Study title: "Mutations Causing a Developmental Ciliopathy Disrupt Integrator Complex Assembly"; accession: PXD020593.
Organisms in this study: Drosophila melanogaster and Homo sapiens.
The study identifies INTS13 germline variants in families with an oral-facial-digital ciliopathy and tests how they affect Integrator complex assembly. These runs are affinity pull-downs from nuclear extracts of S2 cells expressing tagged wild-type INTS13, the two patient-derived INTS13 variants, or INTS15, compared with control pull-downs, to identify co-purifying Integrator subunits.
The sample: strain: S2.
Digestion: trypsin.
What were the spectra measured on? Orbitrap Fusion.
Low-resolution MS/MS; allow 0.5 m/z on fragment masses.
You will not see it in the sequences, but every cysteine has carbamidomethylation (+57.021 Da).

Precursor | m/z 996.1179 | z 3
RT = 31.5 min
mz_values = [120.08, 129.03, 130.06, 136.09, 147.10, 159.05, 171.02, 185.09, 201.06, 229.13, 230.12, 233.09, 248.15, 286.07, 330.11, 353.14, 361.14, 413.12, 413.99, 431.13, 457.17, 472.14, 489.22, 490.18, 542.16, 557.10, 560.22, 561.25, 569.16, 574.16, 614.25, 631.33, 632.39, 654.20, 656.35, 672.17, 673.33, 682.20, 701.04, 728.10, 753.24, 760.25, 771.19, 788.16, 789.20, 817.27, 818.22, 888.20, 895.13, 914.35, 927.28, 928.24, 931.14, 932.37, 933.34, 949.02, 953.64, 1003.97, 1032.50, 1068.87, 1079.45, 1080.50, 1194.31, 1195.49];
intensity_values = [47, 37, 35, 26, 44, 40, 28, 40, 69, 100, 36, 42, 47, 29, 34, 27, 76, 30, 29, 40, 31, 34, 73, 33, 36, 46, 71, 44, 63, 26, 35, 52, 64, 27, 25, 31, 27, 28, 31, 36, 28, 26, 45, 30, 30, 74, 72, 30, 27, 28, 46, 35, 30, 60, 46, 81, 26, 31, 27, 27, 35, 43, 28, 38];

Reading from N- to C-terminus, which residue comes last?
Lysine [K].

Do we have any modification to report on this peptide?
No, there is none to report.

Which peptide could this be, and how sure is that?
VETTEDAAAEETSNGVTSDFDWAAQLTK - almost certain, 99%

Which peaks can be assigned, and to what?
y1 = 147.10; y2 = 248.15; y3 = 361.14; y4 = 489.22; y6 = 631.33; y8 = 932.37; y9 = 1079.45; y10 = 1194.31; b2 = 229.13; b3 = 330.11; b4 = 431.13; b8 = 817.27; b15++ = 753.24; y1-H2O = 129.03; y8-H2O = 914.35; b4-H2O = 413.12; a2 = 201.06; y5 or b5 = 560.22; Imm-F = 120.08; Imm-W = 159.05; y8 M+1 = 933.34

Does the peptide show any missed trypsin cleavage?
It has none.

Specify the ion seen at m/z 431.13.
The ion b4 gives the peak at m/z 431.13; it corresponds to the first 4 residues (VETT), charge 1+.